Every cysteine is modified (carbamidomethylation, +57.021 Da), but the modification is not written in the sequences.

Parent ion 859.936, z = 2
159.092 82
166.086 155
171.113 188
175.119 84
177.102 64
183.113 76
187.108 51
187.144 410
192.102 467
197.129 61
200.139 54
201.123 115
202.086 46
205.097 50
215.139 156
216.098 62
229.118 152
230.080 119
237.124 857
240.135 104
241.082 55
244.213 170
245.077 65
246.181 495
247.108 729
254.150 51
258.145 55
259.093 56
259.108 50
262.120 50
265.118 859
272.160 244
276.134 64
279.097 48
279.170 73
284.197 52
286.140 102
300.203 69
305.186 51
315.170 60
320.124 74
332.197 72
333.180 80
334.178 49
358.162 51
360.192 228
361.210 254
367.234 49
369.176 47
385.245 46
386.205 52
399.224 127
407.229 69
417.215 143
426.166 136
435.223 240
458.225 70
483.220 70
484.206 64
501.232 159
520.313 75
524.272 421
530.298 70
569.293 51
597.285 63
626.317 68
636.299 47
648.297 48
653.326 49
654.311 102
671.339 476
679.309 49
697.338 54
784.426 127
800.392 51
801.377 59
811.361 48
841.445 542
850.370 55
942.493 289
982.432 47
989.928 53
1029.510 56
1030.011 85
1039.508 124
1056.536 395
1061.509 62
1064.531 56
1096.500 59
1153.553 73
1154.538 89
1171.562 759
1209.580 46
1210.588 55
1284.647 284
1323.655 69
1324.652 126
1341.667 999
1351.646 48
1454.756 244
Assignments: 246.18 = y2, 361.21 = y3, 524.27 = y4, 671.34 = y5, 784.43 = y6, 841.45 = y7, 942.49 = y8, 1056.54 = y9, 1171.56 = y10, 1284.65 = y11, 1341.67 = y12, 1454.76 = y13, 265.12 = b2, 435.22 = b4, 653.33 = y5-H2O, 654.31 = y5-NH3, 1039.51 = y9-NH3, 1153.55 = y10-H2O, 1154.54 = y10-NH3, 1323.66 = y12-H2O, 1324.65 = y12-NH3, 247.11 = b2-H2O, 360.19 = b3-H2O, 417.22 = b4-H2O, 530.30 = b5-H2O, 237.12 = a2, 407.23 = a4, 171.11 = IG internal, 187.14 = TI-CO internal, 197.13 = TI-H2O internal, 201.12 = LD-CO internal, 215.14 = TI internal, 216.10 = NT internal, 229.12 = LD internal, 254.15 = TIG-H2O internal, 272.16 = TIG internal, 279.10 = YD internal, 284.20 = IGL internal, 286.14 = GLD internal, 385.25 = TIGL internal, 386.21 = NTGL internal, 399.22 = IGLD internal, 426.17 = FYD internal
Interpretation: YTIGLDNTGLFYDVK - firm
Backbone bonds with an ion: 12 of 14
Protein match: Purine nucleoside phosphorylase, putative (EHI_048740, C4M2Y7)
Location: 139-153
Taxon: Entamoeba histolytica
Observed mass: 1717.857 Da

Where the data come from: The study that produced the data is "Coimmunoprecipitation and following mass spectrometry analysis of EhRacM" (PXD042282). The sample originates from Entamoeba histolytica HM-1:IMSS. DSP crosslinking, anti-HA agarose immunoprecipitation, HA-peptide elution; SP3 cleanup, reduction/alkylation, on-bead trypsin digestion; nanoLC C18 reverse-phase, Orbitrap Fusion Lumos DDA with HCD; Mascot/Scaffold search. Experimental condition: strain: HM-1:IMSS; material: trophozoites; genotype: HA-EhRacM overexpression; treatment: DSP crosslinking; medium: BIS medium; extract: anti-HA co-immunoprecipitation eluate. The proteins had been digested by trypsin. Which instrument? Orbitrap Fusion Lumos.